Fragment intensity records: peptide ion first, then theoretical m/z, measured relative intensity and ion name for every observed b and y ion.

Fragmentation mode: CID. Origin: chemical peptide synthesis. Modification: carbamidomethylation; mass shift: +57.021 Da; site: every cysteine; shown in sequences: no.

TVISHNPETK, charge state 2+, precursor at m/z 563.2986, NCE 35
201.123,151 <b2>
248.160,170 <y2>
314.207,41 <b3>
363.182,125 <y6²⁺>
375.201,1 <b7²⁺>
377.203,5 <y3>
401.239,23 <b4>
406.698,134 <y7²⁺>
439.722,7 <b8²⁺>
463.241,999 <y8²⁺>
474.256,165 <y4>
490.246,7 <b9²⁺>
512.775,49 <y9²⁺>
538.298,49 <b5>
588.299,160 <y5>
652.341,130 <b6>
725.358,180 <y6>
749.394,5 <b7>
812.390,395 <y7>
878.437,223 <b8>
925.474,311 <y8>
979.484,43 <b9>

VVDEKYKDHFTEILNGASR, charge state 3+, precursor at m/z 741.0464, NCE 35
262.151,39 <y2>
286.158,53 <b5²⁺>
309.172,4 <y6²⁺>
314.171,142 <b3>
333.188,17 <y3>
390.210,222 <y4>
430.235,24 <y8²⁺>
443.214,145 <b4>
489.251,52 <b8²⁺>
504.252,693 <y5>
554.293,76 <y10²⁺>
557.780,231 <b9²⁺>
571.309,116 <b5>
617.337,892 <y6>
622.823,438 <y11²⁺>
631.314,495 <b10²⁺>
680.336,216 <y12²⁺>
681.838,269 <b11²⁺>
730.421,757 <y7>
734.372,156 <b6>
744.384,21 <y13²⁺>
746.359,38 <b12²⁺>
802.901,721 <b13²⁺>
825.915,499 <y14²⁺>
859.443,999 <b14²⁺>
859.463,999 <y8>
862.467,118 <b7>
889.963,194 <y15²⁺>
916.465,307 <b15²⁺>
944.976,102 <b16²⁺>
960.511,921 <y9>
977.494,274 <b8>
1011.998,805 <y17²⁺>
1024.010,105 <b18²⁺>
1061.532,108 <y18²⁺>
1107.579,301 <y10>
1114.553,103 <b9>
1244.638,61 <y11>
1261.621,39 <b10>
1359.665,36 <y12>
1362.669,14 <b11>
1491.711,11 <b12>
1650.823,15 <y14>

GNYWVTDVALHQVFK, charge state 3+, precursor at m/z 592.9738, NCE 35
172.072,13 <b2>
197.128,1 <y3²⁺>
261.158,2 <y4²⁺>
294.181,5 <y2>
329.687,4 <y5²⁺>
335.135,80 <b3>
386.229,5 <y6²⁺>
393.250,5 <y3>
421.748,14 <y7²⁺>
471.282,59 <y8²⁺>
521.214,61 <b4>
521.308,61 <y4>
528.795,53 <y9²⁺>
579.319,214 <y10²⁺>
620.283,33 <b5>
628.807,580 <b11²⁺>
628.854,580 <y11²⁺>
658.367,15 <y5>
721.893,999 <y12²⁺>
742.370,7 <b13²⁺>
771.451,9 <y6>
803.425,397 <y13²⁺>
836.357,5 <b7>
842.488,11 <y7>
860.446,6 <y14²⁺>
935.426,2 <b8>
941.557,4 <y8>
1006.463,1 <b9>
1056.584,2 <y9>
1119.547,1 <b10>
1157.631,1 <y10>

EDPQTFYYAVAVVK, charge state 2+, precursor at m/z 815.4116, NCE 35
245.077,2 <b2>
246.181,12 <y2>
342.130,2 <b3>
345.250,21 <y3>
375.231,1 <y7²⁺>
416.287,55 <y4>
470.188,9 <b4>
515.355,25 <y5>
530.297,1 <y9²⁺>
571.236,31 <b5>
586.392,52 <y6>
644.850,2 <y11²⁺>
693.377,999 <y12²⁺>
718.304,77 <b6>
749.456,140 <y7>
750.890,51 <y13²⁺>
881.368,34 <b7>
912.519,387 <y8>
1044.431,18 <b8>
1059.587,183 <y9>
1115.468,10 <b9>
1160.635,112 <y10>
1214.536,26 <b10>
1285.573,14 <b11>
1288.694,9 <y11>
1384.642,16 <b12>
1385.746,20 <y12>
1483.710,8 <b13>